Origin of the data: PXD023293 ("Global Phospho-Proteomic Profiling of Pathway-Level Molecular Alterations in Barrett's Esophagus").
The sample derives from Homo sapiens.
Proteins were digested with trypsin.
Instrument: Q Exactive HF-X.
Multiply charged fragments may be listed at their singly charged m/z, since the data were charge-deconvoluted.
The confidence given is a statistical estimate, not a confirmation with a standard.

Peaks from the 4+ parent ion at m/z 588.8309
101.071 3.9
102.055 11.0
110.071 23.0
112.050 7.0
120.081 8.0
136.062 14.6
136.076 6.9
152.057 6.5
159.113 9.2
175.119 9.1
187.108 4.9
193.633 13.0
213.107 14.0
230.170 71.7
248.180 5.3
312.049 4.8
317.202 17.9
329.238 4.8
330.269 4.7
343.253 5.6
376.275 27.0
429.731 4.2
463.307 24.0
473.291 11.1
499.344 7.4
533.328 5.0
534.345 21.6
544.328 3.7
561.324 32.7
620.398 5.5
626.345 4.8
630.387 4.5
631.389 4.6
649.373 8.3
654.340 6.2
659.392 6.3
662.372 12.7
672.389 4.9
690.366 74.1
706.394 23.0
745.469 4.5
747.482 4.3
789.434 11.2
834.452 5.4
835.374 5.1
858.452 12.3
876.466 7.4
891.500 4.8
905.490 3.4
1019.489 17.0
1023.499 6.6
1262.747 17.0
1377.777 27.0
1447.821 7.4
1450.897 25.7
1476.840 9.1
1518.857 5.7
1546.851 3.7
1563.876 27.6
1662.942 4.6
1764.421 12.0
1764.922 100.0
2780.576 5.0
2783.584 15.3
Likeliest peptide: (tmt)-SPFEVSVDK(tmt)AQGDASK(tmt)
Estimated probability: 99%
Modified residues: a TMT 6/10/11-plex tag on the N-terminus, a TMT 6/10/11-plex tag on K9 and a TMT 6/10/11-plex tag on K16
Calculated monoisotopic mass: 2351.2941 Da
Mass error: +0.2 ppm
Intensity explained: 59%
Cleavages seen: 14 of 15
Protein: Filamin-B (FLNB, O75369)
Position in protein: 341-356
Measured neutral mass: 2351.294 Da
Ion assignments: 101.071 = immonium Q | 102.055 = immonium E | 120.081 = immonium F | 159.113 = int(VS-CO) | 187.108 = int(VS) | 230.170 = tag ion | 317.202 = b1 | 376.275 = y1 | 463.307 = y2 | 473.291 = int(DK(tmt)) | 533.328 = a3 | 534.345 = y3 | 544.328 = int(DK(tmt)A) | 561.324 = b3 | 649.373 = y4 | 659.392 = int(SVDK(tmt)) | 662.372 = a4 | 672.389 = int(DK(tmt)AQ) | 690.366 = b4 | 706.394 = y5 | 789.434 = b5 | 834.452 = y6 | 858.452 = b6-H2O | 876.466 = b6 | 905.490 = y7 | 1262.747 = y8 | 1377.777 = y9 | 1447.821 = b9 | 1476.840 = y10 | 1518.857 = b10 | 1546.851 = y11-NH3 | 1563.876 = y11 | 1662.942 = y12